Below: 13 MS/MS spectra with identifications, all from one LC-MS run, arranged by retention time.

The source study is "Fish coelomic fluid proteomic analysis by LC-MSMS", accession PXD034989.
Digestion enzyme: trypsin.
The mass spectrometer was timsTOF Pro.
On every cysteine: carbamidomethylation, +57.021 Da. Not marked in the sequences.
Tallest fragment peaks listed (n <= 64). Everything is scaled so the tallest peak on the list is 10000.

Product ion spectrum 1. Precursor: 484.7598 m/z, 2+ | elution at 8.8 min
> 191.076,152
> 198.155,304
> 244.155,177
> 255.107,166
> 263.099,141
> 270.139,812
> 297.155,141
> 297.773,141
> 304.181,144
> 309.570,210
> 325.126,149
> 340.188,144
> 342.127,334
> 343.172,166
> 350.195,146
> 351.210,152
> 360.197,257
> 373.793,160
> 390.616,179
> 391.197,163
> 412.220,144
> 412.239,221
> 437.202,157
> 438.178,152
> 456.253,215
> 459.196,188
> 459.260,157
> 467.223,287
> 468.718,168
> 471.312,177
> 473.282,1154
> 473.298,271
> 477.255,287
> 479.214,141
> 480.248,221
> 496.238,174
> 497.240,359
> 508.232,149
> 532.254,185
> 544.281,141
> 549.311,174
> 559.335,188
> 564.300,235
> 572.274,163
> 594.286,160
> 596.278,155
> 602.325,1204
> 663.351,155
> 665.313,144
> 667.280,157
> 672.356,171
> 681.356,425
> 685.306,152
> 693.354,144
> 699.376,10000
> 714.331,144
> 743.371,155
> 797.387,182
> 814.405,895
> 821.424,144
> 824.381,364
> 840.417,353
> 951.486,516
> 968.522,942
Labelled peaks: y4 (496.238); b3 +VLM[+15.9949] (360.197); b4 +L (473.282); b5 +E (602.325); y4-NH3 (479.214)
Putative peptide: VLM[+15.9949]LEYGK (confidence 90%)

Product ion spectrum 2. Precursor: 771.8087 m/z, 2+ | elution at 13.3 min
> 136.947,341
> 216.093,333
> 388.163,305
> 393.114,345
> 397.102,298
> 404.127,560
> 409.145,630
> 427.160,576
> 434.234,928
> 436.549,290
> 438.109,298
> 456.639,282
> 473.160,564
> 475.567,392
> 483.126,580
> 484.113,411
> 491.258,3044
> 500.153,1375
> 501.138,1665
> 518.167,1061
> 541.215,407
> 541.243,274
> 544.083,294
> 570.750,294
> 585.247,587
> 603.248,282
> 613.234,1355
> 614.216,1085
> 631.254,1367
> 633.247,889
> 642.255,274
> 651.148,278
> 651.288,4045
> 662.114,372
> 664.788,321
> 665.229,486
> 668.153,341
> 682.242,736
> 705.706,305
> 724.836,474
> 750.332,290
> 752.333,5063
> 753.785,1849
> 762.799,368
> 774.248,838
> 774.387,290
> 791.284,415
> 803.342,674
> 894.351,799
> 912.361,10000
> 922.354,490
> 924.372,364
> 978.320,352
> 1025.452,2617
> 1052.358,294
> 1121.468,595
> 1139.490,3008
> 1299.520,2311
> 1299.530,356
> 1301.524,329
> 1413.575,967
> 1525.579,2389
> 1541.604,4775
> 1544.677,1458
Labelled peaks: y4 (434.234); y5 +G (491.258); y6 +C (651.288); y7 +T (752.333); y8 +C (912.361); y9 +L (1025.452); y10 +N (1139.490); y11 +C (1299.520); y12 +N (1413.575); b3 +ENC (404.127); b4 +N (518.167); b5 +L (631.254); b6 +C (791.284); b8 +TC (1052.358); y8-H2O (894.351); y10-H2O (1121.468); b4-H2O (500.153); b4-NH3 (501.138); b5-H2O (613.234); b5-NH3 (614.216); b6-NH3 (774.248); precursor-H2O++ (762.799); internal CNL (388.163)
Putative peptide: ENCNLCTCGTTGR (confidence 99%)

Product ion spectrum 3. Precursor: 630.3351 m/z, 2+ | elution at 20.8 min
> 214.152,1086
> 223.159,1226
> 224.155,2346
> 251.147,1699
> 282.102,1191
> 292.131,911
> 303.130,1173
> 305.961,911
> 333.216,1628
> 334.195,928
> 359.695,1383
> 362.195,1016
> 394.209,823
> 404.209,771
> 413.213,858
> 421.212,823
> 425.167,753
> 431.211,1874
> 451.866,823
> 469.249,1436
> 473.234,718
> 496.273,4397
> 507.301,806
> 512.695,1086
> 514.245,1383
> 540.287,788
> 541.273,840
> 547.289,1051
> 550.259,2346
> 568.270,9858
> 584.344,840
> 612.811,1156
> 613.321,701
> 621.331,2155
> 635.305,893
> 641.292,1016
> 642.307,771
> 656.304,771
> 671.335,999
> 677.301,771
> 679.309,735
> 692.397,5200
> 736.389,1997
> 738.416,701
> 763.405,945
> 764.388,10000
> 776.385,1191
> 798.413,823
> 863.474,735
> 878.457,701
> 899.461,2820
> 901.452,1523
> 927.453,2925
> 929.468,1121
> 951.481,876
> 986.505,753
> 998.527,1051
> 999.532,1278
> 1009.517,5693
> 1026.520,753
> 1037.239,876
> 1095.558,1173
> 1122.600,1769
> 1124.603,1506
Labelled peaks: y3 +VSK (333.216); y4 +Y (496.273); y6 +PV (692.397); y9 +STE (1009.517); y10 +L (1122.600); b2 +HL (251.147); b5 +STE (568.270); b7 +PV (764.388); b8 +Y (927.453); b9 +V (1026.520); b4-H2O (421.212); b5-H2O (550.259); b10-H2O (1095.558); a2 (223.159); a8 (899.461); a9 (998.527); precursor-H2O++ (621.331); internal LSTE (431.211); a9 isotope (999.532)
Putative peptide: HLSTEPVYVSK (confidence 99%)

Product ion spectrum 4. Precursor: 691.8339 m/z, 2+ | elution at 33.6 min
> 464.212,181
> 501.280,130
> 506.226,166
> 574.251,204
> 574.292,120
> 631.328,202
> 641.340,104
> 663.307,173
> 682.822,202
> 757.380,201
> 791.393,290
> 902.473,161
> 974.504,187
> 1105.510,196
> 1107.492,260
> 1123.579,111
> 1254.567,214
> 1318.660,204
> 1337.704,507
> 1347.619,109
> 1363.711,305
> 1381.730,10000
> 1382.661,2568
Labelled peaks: y4 (464.212); y10 (1107.492); y11 +F (1254.567); b4 (506.226); b7 +SVV (791.393); b10 +QAD (1105.510); precursor-H2O++ (682.822); precursor (1382.661)
Putative peptide: KFDDSVVQADMK (confidence 90%)

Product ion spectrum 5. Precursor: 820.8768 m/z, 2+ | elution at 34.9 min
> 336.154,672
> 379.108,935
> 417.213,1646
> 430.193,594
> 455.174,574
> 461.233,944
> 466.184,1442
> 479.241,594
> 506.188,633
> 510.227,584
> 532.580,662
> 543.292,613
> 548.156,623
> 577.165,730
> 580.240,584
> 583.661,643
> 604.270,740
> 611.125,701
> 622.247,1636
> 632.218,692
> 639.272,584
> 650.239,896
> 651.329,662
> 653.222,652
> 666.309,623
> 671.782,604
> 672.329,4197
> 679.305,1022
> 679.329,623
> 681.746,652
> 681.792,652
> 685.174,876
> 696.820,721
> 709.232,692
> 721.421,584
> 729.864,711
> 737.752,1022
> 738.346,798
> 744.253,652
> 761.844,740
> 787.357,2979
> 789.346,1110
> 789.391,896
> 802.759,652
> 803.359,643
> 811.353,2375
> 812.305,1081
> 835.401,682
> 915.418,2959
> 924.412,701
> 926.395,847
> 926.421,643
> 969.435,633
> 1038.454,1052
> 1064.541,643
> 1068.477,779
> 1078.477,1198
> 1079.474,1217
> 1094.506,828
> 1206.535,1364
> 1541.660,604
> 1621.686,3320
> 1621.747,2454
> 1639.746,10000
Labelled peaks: y4 (461.233); y6 +PN (672.329); y7 +D (787.357); y8 +Q (915.418); y9 +Y (1078.477); y10 +Q (1206.535); y12++ +SV (696.820); b3 +TFS (336.154); b8 (969.435); y13-NH3++ (761.844); b4-H2O (417.213); y9 isotope (1079.474)
Putative peptide: TFSVQYQDPNGQEK (confidence 99%)
Probable second peptide in the scan: VELMENGEVCSSASK/2 at m/z 820.37, with y5 (479.241); y6 (639.272); y7 (738.346); y9 (924.412); y10 (1038.454)

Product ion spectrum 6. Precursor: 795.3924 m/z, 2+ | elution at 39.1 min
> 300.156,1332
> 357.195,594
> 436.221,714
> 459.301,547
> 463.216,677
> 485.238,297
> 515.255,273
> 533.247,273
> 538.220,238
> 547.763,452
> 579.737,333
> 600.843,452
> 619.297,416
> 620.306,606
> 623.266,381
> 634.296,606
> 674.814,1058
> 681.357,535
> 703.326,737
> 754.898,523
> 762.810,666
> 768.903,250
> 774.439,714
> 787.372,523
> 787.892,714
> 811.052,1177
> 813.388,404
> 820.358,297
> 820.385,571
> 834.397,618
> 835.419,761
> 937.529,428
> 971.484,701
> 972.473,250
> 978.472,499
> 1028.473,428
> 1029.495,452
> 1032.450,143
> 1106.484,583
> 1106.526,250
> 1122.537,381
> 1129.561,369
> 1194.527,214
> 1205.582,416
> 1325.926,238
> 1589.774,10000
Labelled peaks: y4 (533.247); y5 +T (634.296); y7 +SL (834.397); y8 +H (971.484); y9 +G (1028.473); y12++ +DYV (703.326); b3 +ALD (300.156); b4 +Y (463.216); b6 +VG (619.297); precursor (1589.774)
Putative peptide: ALDYVGHSLTCPTR (confidence 90%)

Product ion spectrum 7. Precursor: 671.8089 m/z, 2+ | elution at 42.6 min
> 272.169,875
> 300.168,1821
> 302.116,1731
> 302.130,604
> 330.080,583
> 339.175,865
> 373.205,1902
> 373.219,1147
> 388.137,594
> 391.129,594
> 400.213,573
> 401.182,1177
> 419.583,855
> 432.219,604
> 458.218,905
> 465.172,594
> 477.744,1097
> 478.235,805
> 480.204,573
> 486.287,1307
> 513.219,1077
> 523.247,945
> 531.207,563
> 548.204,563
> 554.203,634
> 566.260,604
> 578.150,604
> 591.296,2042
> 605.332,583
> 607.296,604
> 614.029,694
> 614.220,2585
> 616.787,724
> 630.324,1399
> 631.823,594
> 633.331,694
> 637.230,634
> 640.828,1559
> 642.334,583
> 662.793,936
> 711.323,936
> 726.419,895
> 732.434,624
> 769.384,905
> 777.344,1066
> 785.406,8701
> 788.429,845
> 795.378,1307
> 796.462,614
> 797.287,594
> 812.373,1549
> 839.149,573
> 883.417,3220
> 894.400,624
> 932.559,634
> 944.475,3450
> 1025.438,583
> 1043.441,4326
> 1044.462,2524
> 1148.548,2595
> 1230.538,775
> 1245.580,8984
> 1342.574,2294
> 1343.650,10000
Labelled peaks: y4 (523.247); y6 +TS (711.323); y7 +T (812.373); y8 +A (883.417); y9 +C (1043.441); b2 +LW (300.168); y9-H2O (1025.438); b4-H2O (513.219); a2 (272.169); precursor-H2O++ (662.793)
Putative peptide: LWCATTSDFNK (confidence 99%)

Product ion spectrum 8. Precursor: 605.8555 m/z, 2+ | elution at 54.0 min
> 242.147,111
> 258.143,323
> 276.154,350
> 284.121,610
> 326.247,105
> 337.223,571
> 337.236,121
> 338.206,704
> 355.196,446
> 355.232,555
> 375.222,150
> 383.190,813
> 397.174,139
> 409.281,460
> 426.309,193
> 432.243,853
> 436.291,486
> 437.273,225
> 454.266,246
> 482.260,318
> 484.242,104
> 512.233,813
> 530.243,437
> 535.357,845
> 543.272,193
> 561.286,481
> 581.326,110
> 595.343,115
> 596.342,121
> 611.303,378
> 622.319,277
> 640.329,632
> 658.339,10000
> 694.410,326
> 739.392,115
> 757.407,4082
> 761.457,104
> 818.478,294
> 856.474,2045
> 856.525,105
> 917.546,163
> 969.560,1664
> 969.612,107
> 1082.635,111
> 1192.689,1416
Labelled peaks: y2 +EK (276.154); y3 +V (375.222); y4 +G (432.243); y5 +E (561.286); y6 +P (658.339); y7 +V (757.407); y8 +V (856.474); y9 +L (969.560); y10 +L (1082.635); b2 +QL (242.147); b3 +L (355.232); y2-H2O (258.143); y5-H2O (543.272); y6-H2O (640.329); y7-H2O (739.392); b3-H2O (337.223); b3-NH3 (338.206); b4-H2O (436.291); b4-NH3 (437.273); b5-H2O (535.357); b7-H2O (761.457); b8-H2O (818.478); b9-H2O (917.546); internal PEG (284.121); internal VPEG (383.190); internal LVVP (409.281); internal PEGVE (512.233)
Putative peptide: QLLVVPEGVEK (confidence 99%)

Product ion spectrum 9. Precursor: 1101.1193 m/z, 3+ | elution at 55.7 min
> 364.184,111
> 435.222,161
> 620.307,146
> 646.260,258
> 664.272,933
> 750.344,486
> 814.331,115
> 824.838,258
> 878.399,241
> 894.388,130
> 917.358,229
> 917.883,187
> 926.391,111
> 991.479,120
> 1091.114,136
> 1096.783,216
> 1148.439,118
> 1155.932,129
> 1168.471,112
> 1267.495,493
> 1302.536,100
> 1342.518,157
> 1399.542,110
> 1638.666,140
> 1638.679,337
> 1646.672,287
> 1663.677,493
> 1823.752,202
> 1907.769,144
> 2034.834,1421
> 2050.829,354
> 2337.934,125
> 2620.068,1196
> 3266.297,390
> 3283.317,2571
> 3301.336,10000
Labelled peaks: y7 (750.344); y8 +Q (878.399); y9 +L (991.479); y15 (1638.679); y17 +NA (1823.752); y19 +PN (2034.834); b5 (664.272); b10 (1267.495); b14 (1663.677); b20++ (1155.932); y24-H2O (2620.068); b5-H2O (646.260); b14-NH3 (1646.672); precursor (3301.336)
Putative peptide: FDYTHW[+15.9949]NTGEPNNAGEGEDCLQMNAASEK (confidence 90%)

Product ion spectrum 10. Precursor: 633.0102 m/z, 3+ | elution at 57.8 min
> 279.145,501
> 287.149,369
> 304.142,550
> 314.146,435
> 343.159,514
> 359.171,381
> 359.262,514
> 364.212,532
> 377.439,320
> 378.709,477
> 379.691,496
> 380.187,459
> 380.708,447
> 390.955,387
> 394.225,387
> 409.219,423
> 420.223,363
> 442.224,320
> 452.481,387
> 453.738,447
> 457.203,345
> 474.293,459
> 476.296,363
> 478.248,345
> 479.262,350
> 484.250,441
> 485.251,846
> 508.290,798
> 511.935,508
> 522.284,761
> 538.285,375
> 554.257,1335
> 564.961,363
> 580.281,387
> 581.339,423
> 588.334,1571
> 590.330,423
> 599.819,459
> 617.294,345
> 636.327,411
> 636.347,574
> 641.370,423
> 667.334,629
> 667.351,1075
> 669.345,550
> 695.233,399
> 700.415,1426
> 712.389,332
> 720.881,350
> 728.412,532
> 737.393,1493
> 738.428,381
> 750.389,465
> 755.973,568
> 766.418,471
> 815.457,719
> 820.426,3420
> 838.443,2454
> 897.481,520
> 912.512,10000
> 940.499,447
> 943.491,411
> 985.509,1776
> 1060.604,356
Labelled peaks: y3 +LVK (359.262); y4 +D (474.293); y5 +N (588.334); y7 +NI (815.457); y8 +P (912.512); b4 (508.290); b6 +TQ (737.393); b7 +T (838.443); b8 +F (985.509); y11-NH3++ (636.327); b7-H2O (820.426); b8-H2O++ (484.250); internal IND (343.159); internal FPN (359.171); internal NIND (457.203); internal PNIND (554.257)
Putative peptide: KEHITQTFPNINDLVK (confidence 99%)

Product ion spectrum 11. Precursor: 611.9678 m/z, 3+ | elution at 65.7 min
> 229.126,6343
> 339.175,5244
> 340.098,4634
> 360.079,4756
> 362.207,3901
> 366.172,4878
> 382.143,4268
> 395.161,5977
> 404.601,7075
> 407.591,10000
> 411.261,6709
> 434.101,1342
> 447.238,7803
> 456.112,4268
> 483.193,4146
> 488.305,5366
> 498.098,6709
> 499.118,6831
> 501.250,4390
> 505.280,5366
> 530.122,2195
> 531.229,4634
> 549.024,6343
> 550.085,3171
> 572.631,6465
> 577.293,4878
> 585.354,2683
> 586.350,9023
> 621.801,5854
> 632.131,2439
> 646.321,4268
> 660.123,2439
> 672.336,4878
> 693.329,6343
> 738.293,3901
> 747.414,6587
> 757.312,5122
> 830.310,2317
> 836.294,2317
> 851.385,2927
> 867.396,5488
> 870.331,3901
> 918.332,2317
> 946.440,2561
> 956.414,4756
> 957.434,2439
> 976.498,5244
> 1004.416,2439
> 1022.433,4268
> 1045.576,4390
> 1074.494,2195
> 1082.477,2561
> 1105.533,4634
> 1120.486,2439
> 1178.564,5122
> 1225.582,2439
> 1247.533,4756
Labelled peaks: y4 (488.305); y5 +P (585.354); y8 +DFE (976.498); y9 +E (1105.533); y10++ +H (621.801); b9 (1120.486)
Putative peptide: EVTYVHEDFEPDLLK (confidence 90%)

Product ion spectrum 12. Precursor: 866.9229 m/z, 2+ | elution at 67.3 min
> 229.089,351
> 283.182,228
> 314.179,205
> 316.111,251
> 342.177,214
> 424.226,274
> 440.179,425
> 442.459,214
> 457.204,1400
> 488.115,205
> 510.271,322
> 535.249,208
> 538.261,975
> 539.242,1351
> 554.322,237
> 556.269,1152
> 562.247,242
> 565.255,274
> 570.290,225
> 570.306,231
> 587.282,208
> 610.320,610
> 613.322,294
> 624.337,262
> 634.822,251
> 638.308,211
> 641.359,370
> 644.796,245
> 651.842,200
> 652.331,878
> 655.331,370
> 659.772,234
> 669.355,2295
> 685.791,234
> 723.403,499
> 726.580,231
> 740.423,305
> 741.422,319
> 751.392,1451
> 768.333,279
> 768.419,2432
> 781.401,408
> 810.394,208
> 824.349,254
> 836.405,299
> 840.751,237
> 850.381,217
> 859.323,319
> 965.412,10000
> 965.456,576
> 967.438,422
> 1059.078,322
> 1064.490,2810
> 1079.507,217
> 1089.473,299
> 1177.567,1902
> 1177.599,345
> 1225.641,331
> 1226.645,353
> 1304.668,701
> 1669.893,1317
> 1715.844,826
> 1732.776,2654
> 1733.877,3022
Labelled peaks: y4 (565.255); y8 (965.412); y9 +V (1064.490); y10 +L (1177.567); b3 +GGN (229.089); b4 +L (342.177); b5 +D (457.204); b6 +V (556.269); b7 +L (669.355); b8 +V (768.419); b5-NH3 (440.179); b6-H2O (538.261); b6-NH3 (539.242); b7-NH3 (652.331); b8-NH3 (751.392); a4 (314.179); a7 (641.359); a8 (740.423)
Putative peptide: GGNLDVLVPSESVCMR (confidence 90%)

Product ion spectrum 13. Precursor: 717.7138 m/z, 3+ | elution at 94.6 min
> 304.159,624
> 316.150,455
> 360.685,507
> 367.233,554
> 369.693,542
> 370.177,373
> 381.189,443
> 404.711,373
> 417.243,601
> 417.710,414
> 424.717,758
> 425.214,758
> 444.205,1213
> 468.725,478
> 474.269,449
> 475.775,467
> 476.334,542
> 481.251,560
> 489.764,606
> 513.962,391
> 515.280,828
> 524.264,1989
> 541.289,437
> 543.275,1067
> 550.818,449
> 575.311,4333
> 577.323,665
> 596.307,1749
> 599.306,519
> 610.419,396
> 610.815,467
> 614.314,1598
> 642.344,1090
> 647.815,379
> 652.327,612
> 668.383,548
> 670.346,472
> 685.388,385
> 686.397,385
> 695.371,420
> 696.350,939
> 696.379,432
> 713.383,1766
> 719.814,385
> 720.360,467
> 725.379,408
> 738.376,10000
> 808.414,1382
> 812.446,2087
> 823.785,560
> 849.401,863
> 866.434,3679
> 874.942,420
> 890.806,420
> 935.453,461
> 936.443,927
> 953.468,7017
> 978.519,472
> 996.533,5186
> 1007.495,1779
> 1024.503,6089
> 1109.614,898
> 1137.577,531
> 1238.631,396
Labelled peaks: y2 +ER (304.159); y3 +L (417.243); y4 +G (474.269); y5 +T (575.311); y6 +Y (738.376); y6++ (369.693); y7 +Q (866.434); y8 +S (953.468); y9 +A (1024.503); y10 +L (1137.577); y11 +T (1238.631); y12++ +T (670.346); b6 (614.314); b7 +V (713.383); b8 +V (812.446); y6-H2O (720.360); y6-H2O++ (360.685); y7-NH3 (849.401); y7-H2O++ (424.717); y7-NH3++ (425.214); y8-H2O (935.453); y8-NH3 (936.443); y8-NH3++ (468.725); y9-NH3 (1007.495); y11-H2O++ (610.815); y16-H2O++ (874.942); b4-H2O (367.233); b6-H2O (596.307); b7-H2O (695.371); b7-NH3 (696.350); b10-H2O (996.533); b11-H2O (1109.614); a7 (685.388); internal TIND (444.205)
Putative peptide: AVTINDVVTTLASQYTGLER (confidence 99%)